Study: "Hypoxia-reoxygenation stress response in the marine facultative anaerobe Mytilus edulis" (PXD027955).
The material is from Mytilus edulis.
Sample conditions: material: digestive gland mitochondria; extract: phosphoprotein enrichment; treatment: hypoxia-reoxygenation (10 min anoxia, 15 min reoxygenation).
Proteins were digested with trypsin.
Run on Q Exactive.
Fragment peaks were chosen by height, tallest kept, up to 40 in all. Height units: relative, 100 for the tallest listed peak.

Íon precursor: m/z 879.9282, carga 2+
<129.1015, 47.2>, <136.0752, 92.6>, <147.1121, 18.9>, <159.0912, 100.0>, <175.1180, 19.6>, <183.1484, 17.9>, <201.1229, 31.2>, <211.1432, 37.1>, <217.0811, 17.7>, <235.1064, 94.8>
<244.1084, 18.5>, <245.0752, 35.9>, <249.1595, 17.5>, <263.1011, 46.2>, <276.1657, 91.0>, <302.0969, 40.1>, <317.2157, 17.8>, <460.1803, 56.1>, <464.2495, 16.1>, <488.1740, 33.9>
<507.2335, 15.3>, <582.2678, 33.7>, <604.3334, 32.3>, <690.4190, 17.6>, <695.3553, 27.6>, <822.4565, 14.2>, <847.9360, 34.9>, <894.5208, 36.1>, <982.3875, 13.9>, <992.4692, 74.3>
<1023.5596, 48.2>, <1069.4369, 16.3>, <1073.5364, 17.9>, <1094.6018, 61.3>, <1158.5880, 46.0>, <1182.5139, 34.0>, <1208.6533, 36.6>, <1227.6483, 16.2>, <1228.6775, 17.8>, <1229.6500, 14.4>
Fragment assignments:
129.1015	y1-H2O
147.1121	y1
159.0912	W immonium
217.0811	a2
245.0752	b2
302.0969	b3
317.2157	y3
460.1803	a4
464.2495	y4
488.1740	b4
690.4190	y6
894.5208	y8-CH4SO
1023.5596	y9-CH4SO
1069.4369	b9
1094.6018	y10-CH4SO
1158.5880	y10
1182.5139	b10
Peptide call: DEGWLAEHMLIM(+15.99)GLK
Assignment confidence: 0.99
Modifications: oxidation on M12 | Monoisotopic mass: 1757.8481 Da | Error: -3.5 ppm | Bond coverage: 9 of 14 | Organism: Mytilus edulis | Order not shown by the fragments: D1-E2, A6-M9, G13-L14